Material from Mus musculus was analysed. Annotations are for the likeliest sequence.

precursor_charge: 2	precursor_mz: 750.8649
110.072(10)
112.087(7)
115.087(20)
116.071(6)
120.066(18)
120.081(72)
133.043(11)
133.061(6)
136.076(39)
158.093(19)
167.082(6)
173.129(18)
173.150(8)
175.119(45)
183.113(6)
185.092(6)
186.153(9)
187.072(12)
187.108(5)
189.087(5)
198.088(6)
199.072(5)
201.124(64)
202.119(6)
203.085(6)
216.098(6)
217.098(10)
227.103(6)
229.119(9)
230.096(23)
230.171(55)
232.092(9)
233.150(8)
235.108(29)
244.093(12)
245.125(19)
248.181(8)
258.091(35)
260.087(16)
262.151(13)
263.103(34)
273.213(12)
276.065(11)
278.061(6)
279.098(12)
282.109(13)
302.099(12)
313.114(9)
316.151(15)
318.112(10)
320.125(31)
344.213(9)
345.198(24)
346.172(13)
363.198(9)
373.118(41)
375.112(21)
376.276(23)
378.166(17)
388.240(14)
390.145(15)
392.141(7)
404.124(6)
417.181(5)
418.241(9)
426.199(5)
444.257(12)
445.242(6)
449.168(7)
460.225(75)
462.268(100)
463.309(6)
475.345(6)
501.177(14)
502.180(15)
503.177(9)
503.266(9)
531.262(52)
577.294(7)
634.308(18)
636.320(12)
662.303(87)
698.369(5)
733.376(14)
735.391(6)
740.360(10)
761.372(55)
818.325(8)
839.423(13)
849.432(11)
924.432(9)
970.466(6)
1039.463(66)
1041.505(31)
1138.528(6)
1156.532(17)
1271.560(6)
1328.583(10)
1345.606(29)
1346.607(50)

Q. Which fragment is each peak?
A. y4 (462.268), b4 (662.303), b2 (460.225), b7 (1039.463), internal VT (201.124), b5 (761.372), tag ion (230.171), b3 (531.262), y1 (175.119), imm. Y (136.076), y9 (1041.505), b1 (345.198), y1-NH3 (158.093), y2-NH3 (245.125), internal VT-CO (173.129), a4 (634.308), y10 (1156.532), internal VYN[Deamidated] (378.166), internal N[Deamidated]VT (316.151), a5 (733.376), y7 (839.423), y3-NH3 (346.172), y2 (262.151), y4-H2O (444.257), internal DA (187.072), internal YN[Deamidated] (279.098), internal DAM (318.112), y6 (740.360), b6 (924.432), y3 (363.198), a3 (503.266), y5 (577.294), imm. R-NH3 (112.087), y8 (970.466), y4-NH3 (445.242), b8 (1138.528), internal VT-H2O (183.113), internal AM (203.085), internal DAMV (417.181), internal TS (189.087)

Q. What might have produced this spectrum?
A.
* [TMT6plex]-DDAMVYN[Deamidated]VTSR (99%)

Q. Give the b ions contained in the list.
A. b1, b2, b3, b4, b5, b6, b7 and b8.